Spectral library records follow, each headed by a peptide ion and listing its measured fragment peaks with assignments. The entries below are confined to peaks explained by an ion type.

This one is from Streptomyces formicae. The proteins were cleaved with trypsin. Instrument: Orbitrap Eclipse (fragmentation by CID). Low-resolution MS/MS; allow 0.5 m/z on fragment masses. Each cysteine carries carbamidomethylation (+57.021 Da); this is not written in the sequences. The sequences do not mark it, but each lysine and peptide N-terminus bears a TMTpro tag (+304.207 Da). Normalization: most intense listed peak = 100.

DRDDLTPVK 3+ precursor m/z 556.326
x 324.20 intensity 10.3 ion y3 2+
x 346.14 intensity 12.9 ion b3 2+
x 403.69 intensity 100.0 ion b4 2+
x 420.21 intensity 5.3 ion b1
x 451.32 intensity 18.9 ion y1
x 460.34 intensity 18.8 ion b5 2+
x 488.82 intensity 12.0 ion y6 2+
x 510.75 intensity 24.7 ion b6 2+
x 550.32 intensity 40.8 ion y2
x 624.42 intensity 6.8 ion y8 2+
x 647.42 intensity 32.4 ion y3
x 648.61 intensity 8.3 ion y3 M+1
x 748.54 intensity 10.6 ion y4
x 861.59 intensity 38.7 ion y5
x 862.57 intensity 9.7 ion y5 M+1
x 1020.42 intensity 8.2 ion b6
Probability: 0.99

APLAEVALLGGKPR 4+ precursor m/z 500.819
x 272.18 intensity 2.3 ion y2
x 381.24 intensity 17.6 ion y4 2+
x 409.76 intensity 100.0 ion y5 2+
x 466.32 intensity 25.6 ion y6 2+ or y11-H2O 3+
x 478.73 intensity 32.4 ion b7 2+
x 522.88 intensity 24.2 ion y7 2+
x 535.31 intensity 30.9 ion b8 2+
x 558.86 intensity 12.1 ion y8 2+
x 586.25 intensity 4.7 ion b3
x 591.86 intensity 66.0 ion b9 2+
x 607.94 intensity 11.5 ion y9 2+
x 620.35 intensity 12.0 ion b10 2+
x 657.42 intensity 3.7 ion b4
x 658.43 intensity 1.3 ion b4 M+1
x 672.40 intensity 3.9 ion y10 2+
x 786.45 intensity 4.5 ion b5
x 787.29 intensity 1.7 ion b5 M+1
Probability: 0.99